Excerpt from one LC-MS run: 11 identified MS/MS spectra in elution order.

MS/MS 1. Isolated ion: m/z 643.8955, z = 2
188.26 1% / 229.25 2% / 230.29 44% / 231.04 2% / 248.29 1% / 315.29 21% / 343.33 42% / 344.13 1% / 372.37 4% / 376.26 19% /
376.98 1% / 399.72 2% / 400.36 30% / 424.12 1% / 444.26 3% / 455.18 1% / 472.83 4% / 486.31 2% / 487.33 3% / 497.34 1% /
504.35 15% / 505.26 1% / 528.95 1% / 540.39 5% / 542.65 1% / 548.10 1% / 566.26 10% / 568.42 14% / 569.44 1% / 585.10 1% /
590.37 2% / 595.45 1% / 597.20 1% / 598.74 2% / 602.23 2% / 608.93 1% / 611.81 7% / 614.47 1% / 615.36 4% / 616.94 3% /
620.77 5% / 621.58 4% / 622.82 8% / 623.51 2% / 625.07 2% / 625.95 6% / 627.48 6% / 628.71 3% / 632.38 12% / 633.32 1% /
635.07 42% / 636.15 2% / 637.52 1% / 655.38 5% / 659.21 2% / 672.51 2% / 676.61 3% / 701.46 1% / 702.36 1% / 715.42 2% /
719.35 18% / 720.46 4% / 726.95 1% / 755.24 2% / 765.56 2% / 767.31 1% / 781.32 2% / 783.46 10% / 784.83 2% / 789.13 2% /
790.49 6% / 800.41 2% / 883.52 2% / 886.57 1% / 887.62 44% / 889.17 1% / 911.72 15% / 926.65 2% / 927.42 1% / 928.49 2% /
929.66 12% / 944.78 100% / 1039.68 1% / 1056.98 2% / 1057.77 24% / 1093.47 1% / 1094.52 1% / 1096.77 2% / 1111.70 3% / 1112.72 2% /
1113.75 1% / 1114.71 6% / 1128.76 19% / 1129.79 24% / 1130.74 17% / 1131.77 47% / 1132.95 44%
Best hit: [+229.1629]-LGPASQQK[+229.1629]
Est. probability: 0.99
Assigned peaks: 376.26 [y1]; 504.35 [y2]; 632.38 [y3]; 719.35 [y4]; 790.49 [y5]; 887.62 [y6]; 444.26 [y6^2]; 944.78 [y7]; 472.83 [y7^2]; 343.33 [b1]; 400.36 [b2]; 568.42 [b4]; 655.38 [b5]; 783.46 [b6]; 911.72 [b7]; 487.33 [y2-NH3]; 615.36 [y3-NH3]; 926.65 [y7-H2O]; 765.56 [b6-H2O]; 315.29 [a1]; 372.37 [a2]; 540.39 [a4]; 627.48 [a5]; 883.52 [a7]; 635.07 [p-H2O^2]; 505.26 [y2 iso1]; 569.44 [b4 iso1]; 633.32 [y3 iso1]; 720.46 [y4 iso1]

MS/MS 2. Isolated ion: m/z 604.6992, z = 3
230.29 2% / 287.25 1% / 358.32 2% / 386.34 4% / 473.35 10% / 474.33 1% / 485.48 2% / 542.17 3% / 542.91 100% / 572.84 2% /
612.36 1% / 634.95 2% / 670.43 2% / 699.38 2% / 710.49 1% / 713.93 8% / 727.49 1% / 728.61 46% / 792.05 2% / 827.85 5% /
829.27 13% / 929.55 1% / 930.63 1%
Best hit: [+229.1629]-GVPEK[+229.1629]DPSAPK[+229.1629]
Est. probability: 0.99
Assigned peaks: 473.35 [y2]; 728.61 [y5]; 713.93 [y9^2]; 287.25 [b1]; 386.34 [b2]; 612.36 [b4]; 542.91 [b6^2]; 670.43 [b9^2]; 474.33 [y2 iso1]

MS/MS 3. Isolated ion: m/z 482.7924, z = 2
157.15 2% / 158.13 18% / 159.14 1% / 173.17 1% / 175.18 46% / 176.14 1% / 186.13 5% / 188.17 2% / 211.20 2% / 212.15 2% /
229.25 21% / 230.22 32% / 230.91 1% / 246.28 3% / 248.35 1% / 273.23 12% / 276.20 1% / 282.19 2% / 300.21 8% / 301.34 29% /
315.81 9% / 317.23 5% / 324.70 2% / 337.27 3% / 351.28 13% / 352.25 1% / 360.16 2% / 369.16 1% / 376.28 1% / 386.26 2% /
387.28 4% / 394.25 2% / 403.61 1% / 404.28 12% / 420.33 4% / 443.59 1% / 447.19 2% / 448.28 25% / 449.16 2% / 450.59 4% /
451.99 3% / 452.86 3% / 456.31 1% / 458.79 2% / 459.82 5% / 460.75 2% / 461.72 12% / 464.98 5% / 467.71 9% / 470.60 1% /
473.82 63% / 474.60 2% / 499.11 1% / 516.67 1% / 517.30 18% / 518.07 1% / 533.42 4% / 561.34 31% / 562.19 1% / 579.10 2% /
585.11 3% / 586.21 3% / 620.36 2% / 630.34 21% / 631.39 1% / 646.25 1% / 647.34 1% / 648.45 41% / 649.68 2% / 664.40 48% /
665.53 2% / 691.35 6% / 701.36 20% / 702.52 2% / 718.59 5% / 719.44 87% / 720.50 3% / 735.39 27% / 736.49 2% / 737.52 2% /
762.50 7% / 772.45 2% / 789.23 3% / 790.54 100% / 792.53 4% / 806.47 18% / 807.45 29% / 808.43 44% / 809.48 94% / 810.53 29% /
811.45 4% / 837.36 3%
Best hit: [+229.1629]-AFLSAAR
Est. probability: 0.99
Assigned peaks: 175.18 [y1]; 246.28 [y2]; 317.23 [y3]; 404.28 [y4]; 517.30 [y5]; 664.40 [y6]; 301.34 [b1]; 448.28 [b2]; 561.34 [b3]; 648.45 [b4]; 719.44 [b5]; 790.54 [b6]; 158.13 [y1-NH3]; 229.25 [y2-NH3]; 300.21 [y3-NH3]; 387.28 [y4-NH3]; 630.34 [b4-H2O]; 701.36 [b5-H2O]; 273.23 [a1]; 420.33 [a2]; 533.42 [a3]; 762.50 [a6]; 473.82 [p-H2O^2]; 449.16 [b2 iso1]; 562.19 [b3 iso1]; 631.39 [b4-H2O iso1]; 665.53 [y6 iso1]; 702.52 [b5-H2O iso1]; 720.50 [b5 iso1]

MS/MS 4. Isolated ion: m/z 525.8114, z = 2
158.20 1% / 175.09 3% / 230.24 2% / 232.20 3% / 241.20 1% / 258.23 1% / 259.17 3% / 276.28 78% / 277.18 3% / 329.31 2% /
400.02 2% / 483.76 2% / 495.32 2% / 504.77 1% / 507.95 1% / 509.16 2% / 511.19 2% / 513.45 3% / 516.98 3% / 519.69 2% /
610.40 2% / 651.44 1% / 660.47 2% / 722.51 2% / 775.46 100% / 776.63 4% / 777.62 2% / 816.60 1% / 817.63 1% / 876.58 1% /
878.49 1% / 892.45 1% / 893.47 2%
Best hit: [+229.1629]-VALFDTR
Est. probability: 0.99
Assigned peaks: 175.09 [y1]; 276.28 [y2]; 722.51 [y6]; 329.31 [b1]; 513.45 [b3]; 775.46 [b5]; 259.17 [y2-NH3]; 516.98 [p-H2O^2]; 776.63 [b5 iso1]

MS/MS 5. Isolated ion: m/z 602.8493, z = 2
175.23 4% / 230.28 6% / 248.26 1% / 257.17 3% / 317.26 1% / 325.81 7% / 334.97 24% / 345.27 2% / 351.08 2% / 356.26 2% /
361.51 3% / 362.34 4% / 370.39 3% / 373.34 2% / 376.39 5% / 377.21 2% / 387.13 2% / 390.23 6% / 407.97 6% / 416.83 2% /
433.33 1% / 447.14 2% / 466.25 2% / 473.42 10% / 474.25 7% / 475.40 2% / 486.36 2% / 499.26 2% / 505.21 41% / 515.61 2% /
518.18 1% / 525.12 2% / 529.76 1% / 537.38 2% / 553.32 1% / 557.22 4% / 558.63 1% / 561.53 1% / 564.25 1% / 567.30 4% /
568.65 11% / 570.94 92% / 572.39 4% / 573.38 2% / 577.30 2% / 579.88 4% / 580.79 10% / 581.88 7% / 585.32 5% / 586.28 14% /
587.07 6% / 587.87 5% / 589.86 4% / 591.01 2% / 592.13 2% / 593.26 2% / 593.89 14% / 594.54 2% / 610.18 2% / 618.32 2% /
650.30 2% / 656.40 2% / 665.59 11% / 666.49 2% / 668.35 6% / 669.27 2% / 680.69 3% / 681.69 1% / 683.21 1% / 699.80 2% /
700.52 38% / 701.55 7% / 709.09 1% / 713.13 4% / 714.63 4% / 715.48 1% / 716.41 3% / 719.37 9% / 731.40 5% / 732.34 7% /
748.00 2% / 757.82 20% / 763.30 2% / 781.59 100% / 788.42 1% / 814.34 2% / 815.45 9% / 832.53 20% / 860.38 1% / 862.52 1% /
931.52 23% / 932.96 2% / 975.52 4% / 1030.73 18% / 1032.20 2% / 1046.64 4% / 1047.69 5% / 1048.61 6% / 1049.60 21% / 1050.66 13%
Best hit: [+229.1629]-C[+57.0215]DLTLVVR
Est. probability: 0.99
Assigned peaks: 175.23 [y1]; 373.34 [y3]; 700.52 [y6]; 815.45 [y7]; 390.23 [b1]; 505.21 [b2]; 618.32 [b3]; 719.37 [b4]; 832.53 [b5]; 931.52 [b6]; 1030.73 [b7]; 257.17 [y2-NH3]; 356.26 [y3-NH3]; 362.34 [a1]; 593.89 [p-H2O^2]; 701.55 [y6 iso1]

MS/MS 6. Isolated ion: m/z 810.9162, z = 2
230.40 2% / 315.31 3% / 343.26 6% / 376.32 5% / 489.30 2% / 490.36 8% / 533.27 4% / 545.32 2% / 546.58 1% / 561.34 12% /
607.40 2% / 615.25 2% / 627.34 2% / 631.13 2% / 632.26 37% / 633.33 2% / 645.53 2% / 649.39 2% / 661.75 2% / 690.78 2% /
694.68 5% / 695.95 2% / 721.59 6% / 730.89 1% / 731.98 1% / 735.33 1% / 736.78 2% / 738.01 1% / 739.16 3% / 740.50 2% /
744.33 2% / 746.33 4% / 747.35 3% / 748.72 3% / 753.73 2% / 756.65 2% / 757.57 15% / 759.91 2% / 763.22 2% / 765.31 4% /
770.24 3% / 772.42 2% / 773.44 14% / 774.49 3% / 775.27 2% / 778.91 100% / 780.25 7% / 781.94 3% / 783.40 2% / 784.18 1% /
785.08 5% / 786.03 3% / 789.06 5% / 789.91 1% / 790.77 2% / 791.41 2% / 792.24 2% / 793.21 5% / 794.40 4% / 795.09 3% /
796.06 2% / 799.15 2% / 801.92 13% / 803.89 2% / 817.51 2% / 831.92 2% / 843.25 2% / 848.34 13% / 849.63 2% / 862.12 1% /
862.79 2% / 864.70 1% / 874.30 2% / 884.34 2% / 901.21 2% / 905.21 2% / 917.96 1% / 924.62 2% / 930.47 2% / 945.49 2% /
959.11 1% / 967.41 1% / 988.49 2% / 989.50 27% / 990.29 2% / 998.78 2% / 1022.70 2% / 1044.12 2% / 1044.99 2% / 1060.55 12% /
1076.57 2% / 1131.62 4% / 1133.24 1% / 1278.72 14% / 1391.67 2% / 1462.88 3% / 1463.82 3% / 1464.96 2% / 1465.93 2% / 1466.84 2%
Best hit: [+229.1629]-IFAPDTDSPC[+57.0215]LR
Est. probability: 0.99
Assigned peaks: 545.32 [y4]; 632.26 [y5]; 848.34 [y7]; 1060.55 [y9]; 1131.62 [y10]; 1278.72 [y11]; 343.26 [b1]; 490.36 [b2]; 561.34 [b3]; 773.44 [b5]; 989.50 [b7]; 1076.57 [b8]; 945.49 [y8-H2O]; 315.31 [a1]; 533.27 [a3]; 801.92 [p-H2O^2]; 633.33 [y5 iso1]; 774.49 [b5 iso1]

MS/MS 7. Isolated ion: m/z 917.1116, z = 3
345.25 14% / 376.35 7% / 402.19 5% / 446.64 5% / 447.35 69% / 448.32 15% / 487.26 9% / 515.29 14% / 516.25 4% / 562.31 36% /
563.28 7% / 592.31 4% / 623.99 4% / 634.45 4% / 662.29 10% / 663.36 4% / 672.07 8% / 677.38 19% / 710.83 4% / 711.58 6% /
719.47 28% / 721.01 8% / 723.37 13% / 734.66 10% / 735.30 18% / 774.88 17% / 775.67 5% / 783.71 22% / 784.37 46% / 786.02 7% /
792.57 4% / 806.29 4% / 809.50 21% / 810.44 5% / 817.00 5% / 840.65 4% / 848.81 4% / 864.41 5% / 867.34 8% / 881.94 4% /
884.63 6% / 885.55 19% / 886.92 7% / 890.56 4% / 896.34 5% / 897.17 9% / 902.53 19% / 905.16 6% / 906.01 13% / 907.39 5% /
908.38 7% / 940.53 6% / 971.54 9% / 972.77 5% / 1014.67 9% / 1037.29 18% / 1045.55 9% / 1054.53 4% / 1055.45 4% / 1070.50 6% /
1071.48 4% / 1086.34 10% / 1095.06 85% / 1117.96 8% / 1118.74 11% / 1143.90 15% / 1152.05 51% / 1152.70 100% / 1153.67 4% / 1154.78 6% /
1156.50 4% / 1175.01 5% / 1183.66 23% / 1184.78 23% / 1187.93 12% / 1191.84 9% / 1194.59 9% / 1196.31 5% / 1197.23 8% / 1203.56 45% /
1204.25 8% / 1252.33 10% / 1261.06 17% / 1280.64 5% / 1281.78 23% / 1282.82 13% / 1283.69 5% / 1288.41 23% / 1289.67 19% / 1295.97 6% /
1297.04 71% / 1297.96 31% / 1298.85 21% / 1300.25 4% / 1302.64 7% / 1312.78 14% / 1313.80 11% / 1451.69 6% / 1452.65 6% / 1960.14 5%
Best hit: [+229.1629]-DGLFFMNEERPNYTEDDAK[+229.1629]
Est. probability: 0.99
Assigned peaks: 376.35 [y1]; 447.35 [y2]; 562.31 [y3]; 677.38 [y4]; 907.39 [y6]; 1070.50 [y7]; 1281.78 [y9]; 719.47 [y10^2]; 784.37 [y11^2]; 1203.56 [y18^2]; 345.25 [b1]; 402.19 [b2]; 515.29 [b3]; 662.29 [b4]; 809.50 [b5]; 940.53 [b6]; 1054.53 [b7]; 1183.66 [b8]; 1312.78 [b9]; 735.30 [b10^2]; 840.65 [b12^2]; 1037.29 [b15^2]; 1152.05 [b17^2]; 1187.93 [b18^2]; 890.56 [y6-NH3]; 1451.69 [b10-NH3]; 487.26 [a3]; 634.45 [a4]; 448.32 [y2 iso1]; 516.25 [b3 iso1]; 563.28 [y3 iso1]; 663.36 [b4 iso1]; 810.44 [b5 iso1]; 1071.48 [y7 iso1]; 1282.82 [y9 iso1]; 1313.80 [b9 iso1]; 1452.65 [b10-NH3 iso1]

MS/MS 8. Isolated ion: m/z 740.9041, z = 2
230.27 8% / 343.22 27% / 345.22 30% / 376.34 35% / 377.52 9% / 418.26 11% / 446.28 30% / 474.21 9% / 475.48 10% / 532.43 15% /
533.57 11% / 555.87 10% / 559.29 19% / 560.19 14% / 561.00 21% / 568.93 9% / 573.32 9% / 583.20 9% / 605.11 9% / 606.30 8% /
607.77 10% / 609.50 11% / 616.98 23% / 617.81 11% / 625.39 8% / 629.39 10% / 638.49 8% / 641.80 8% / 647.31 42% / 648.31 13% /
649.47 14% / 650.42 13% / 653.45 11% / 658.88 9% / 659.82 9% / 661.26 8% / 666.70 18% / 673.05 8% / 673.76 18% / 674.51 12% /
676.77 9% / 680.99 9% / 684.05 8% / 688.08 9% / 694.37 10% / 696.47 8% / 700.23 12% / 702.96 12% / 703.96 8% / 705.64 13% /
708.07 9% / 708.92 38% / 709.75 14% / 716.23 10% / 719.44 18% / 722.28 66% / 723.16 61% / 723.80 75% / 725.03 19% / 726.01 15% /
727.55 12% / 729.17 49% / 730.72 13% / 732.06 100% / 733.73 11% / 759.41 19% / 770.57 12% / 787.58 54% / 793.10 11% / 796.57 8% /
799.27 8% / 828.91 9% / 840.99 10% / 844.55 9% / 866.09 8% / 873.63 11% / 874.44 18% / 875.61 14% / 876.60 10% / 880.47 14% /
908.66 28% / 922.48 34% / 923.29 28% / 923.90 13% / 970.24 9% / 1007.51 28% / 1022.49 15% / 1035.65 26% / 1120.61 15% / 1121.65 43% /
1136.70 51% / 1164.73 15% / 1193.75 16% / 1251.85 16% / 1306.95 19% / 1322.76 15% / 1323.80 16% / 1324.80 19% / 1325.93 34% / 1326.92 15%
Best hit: [+229.1629]-SELYWVEGIR
Est. probability: 0.99
Assigned peaks: 345.22 [y3]; 474.21 [y4]; 573.32 [y5]; 759.41 [y6]; 922.48 [y7]; 1035.65 [y8]; 1164.73 [y9]; 446.28 [b2]; 559.29 [b3]; 722.28 [b4]; 908.66 [b5]; 1007.51 [b6]; 1136.70 [b7]; 1193.75 [b8]; 418.26 [a2]; 694.37 [a4]; 732.06 [p-H2O^2]

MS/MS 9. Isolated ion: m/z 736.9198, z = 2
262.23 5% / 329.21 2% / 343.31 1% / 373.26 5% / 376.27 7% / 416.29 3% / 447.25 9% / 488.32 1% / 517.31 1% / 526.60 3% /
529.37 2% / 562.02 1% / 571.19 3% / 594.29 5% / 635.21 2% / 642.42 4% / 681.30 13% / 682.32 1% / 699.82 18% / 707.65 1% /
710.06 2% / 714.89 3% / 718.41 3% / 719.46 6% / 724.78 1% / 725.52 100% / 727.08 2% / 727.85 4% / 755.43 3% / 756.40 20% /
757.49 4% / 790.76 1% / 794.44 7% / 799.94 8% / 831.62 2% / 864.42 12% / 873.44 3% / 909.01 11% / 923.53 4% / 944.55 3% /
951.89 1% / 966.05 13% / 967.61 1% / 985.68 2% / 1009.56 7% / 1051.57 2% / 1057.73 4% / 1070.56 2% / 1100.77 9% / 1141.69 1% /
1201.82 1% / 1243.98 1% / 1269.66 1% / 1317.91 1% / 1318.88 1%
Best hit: [+229.1629]-WIILTEDTPR
Est. probability: 0.90
Assigned peaks: 373.26 [y3]; 488.32 [y4]; 718.41 [y6]; 944.55 [y8]; 1057.73 [y9]; 416.29 [b1]; 529.37 [b2]; 642.42 [b3]; 755.43 [b4]; 985.68 [b6]; 1100.77 [b7]

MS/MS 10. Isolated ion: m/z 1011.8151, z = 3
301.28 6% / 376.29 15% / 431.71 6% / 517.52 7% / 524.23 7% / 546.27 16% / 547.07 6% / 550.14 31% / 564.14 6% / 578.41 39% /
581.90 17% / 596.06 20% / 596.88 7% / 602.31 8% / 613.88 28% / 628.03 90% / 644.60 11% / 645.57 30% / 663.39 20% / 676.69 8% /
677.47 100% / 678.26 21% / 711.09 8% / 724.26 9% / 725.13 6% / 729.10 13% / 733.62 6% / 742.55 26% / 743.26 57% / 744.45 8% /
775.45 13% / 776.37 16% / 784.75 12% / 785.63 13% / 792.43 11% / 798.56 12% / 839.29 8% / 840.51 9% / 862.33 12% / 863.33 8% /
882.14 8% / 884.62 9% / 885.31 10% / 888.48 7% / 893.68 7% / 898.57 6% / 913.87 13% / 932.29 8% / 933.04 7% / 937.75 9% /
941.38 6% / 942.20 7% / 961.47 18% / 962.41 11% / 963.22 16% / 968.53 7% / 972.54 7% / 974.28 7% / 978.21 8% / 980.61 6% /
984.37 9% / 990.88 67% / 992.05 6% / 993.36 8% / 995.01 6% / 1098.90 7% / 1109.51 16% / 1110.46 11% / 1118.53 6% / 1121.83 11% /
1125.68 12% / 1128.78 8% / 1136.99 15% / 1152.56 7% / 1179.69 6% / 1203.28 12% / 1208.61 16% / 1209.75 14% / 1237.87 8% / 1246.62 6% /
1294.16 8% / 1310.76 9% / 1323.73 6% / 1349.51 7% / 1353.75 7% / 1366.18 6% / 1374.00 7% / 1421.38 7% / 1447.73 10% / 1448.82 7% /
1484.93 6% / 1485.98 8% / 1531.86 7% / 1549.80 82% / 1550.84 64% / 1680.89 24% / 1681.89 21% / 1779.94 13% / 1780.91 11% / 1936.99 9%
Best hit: [+229.1629]-GWELM[+15.9949]VHGVVMPEDVTSEYSGYFR
Est. probability: 0.99
Assigned peaks: 792.43 [y6]; 1109.51 [y9]; 1208.61 [y10]; 1323.73 [y11]; 1549.80 [y13]; 1680.89 [y14]; 1779.94 [y15]; 968.53 [y17^2]; 602.31 [b3]; 862.33 [b5]; 961.47 [b6]; 550.14 [b7^2]; 578.41 [b8^2]; 628.03 [b9^2]; 1353.75 [b10]; 677.47 [b10^2]; 1484.93 [b11]; 743.26 [b11^2]; 913.87 [b14^2]; 963.22 [b15^2]; 1121.83 [b18^2]; 1203.28 [b19^2]; 1246.62 [b20^2]; 524.23 [y4-H2O]; 1237.87 [b20-H2O^2]; 1421.38 [b23-H2O^2]; 775.45 [y13^2 or y6-NH3]; 863.33 [b5 iso1]; 962.41 [b6 iso1]; 1110.46 [y9 iso1]; 1209.75 [y10 iso1]; 1550.84 [y13 iso1]; 1681.89 [y14 iso1]; 1780.91 [y15 iso1]

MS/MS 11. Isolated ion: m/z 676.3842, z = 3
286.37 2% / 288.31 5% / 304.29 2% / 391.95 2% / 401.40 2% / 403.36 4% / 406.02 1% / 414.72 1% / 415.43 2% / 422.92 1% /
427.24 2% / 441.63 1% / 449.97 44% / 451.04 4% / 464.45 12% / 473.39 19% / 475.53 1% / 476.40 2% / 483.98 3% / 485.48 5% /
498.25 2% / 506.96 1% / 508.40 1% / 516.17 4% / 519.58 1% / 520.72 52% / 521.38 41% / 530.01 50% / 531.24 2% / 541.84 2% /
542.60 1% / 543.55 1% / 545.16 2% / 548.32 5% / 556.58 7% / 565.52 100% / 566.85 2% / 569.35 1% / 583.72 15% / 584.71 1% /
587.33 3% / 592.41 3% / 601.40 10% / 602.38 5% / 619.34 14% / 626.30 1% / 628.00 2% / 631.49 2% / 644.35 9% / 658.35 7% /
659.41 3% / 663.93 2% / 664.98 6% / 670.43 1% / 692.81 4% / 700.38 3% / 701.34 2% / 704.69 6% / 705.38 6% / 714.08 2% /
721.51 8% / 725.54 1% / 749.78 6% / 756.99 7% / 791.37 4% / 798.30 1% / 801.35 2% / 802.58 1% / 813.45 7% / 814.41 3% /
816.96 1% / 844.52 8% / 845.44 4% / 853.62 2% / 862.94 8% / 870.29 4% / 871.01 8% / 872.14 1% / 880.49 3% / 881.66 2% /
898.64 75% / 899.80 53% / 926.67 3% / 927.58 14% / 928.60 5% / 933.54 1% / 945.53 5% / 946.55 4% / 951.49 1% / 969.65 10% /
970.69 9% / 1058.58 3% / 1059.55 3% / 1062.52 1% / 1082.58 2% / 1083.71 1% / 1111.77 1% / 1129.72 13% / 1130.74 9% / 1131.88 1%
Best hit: [+229.1629]-EDALWTLAPTVAELIR
Est. probability: 0.99
Assigned peaks: 288.31 [y2]; 401.40 [y3]; 601.40 [y5]; 898.64 [y8]; 449.97 [y8^2]; 969.65 [y9]; 485.48 [y9^2]; 592.41 [y11^2]; 658.35 [b4]; 844.52 [b5]; 945.53 [b6]; 473.39 [b6^2]; 1058.58 [b7]; 530.01 [b7^2]; 1129.72 [b8]; 565.52 [b8^2]; 602.38 [y5 iso1]; 659.41 [b4 iso1]; 845.44 [b5 iso1]; 899.80 [y8 iso1]; 1130.74 [b8 iso1]

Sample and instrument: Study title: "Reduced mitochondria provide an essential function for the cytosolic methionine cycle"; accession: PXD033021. The sample derives from Paratrimastix pyriformis. Sample details: material: cells; tmt channels: differential centrifugation subcellular fractions (LOPIT). Digestion enzyme: trypsin. Recorded with CID fragmentation (instrument: Orbitrap Fusion). Expect fragment mass errors of up to 0.5 m/z.